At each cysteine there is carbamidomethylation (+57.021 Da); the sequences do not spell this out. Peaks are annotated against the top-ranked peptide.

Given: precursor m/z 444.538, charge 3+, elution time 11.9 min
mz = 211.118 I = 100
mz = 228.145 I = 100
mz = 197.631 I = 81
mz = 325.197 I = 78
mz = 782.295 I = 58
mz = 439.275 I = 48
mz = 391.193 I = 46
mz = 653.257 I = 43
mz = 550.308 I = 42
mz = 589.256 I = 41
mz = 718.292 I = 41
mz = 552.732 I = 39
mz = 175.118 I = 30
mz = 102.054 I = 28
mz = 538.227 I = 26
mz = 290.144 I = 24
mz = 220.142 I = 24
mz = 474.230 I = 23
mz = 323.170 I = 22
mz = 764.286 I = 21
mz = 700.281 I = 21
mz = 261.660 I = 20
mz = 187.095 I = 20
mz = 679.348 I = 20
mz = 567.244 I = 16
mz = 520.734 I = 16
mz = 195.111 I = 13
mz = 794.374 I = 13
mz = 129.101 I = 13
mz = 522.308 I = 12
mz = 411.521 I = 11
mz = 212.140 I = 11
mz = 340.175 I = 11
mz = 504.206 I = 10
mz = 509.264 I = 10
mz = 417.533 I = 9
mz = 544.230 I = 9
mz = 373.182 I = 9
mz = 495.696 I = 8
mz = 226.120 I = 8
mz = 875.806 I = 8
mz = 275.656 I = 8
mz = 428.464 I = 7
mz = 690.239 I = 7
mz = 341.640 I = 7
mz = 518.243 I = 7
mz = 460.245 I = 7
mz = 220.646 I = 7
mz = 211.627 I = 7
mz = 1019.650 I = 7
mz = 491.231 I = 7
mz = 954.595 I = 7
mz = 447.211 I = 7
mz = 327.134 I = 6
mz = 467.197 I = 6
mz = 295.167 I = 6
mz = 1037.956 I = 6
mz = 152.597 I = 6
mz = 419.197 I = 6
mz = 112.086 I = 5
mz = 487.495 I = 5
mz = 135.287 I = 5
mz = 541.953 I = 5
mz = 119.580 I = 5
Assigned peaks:
m/z 175.118: y1
m/z 290.144: y2
m/z 391.193: y3
m/z 538.227: y4
m/z 653.257: y5
m/z 327.134: y5^2
m/z 782.295: y6
m/z 504.206: y8^2
m/z 552.732: y9^2
m/z 228.145: b2
m/z 325.197: b3
m/z 211.627: b4^2
m/z 550.308: b5
m/z 275.656: b5^2
m/z 679.348: b6
m/z 340.175: b6^2
m/z 794.374: b7
m/z 373.182: y3-H2O
m/z 187.095: y3-H2O^2
m/z 474.230: y4-CH4SO
m/z 589.256: y5-CH4SO
m/z 718.292: y6-CH4SO
m/z 764.286: y6-H2O
m/z 495.696: y8-NH3^2
m/z 520.734: y9-CH4SO^2
m/z 211.118: b2-NH3
m/z 522.308: a5
m/z 195.111: int PP
m/z 323.170: int PPQ
m/z 102.054: imm E
m/z 112.086: imm R-NH3
Proposed sequence: ARPPQEDM(ox)TDR (0.99)
Modifications: oxidation on M8; Formula: C52H86N18O21S; Bond coverage: 9 of 10; Protein: Integrin alpha-8 (ITGA8, P53708); Precursor neutral mass: 1330.592 Da; Residues whose order the peaks leave open: A1-R2

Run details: The biological source of the sample is Homo sapiens. Digestion of the proteins employed trypsin. Fragmentation: HCD.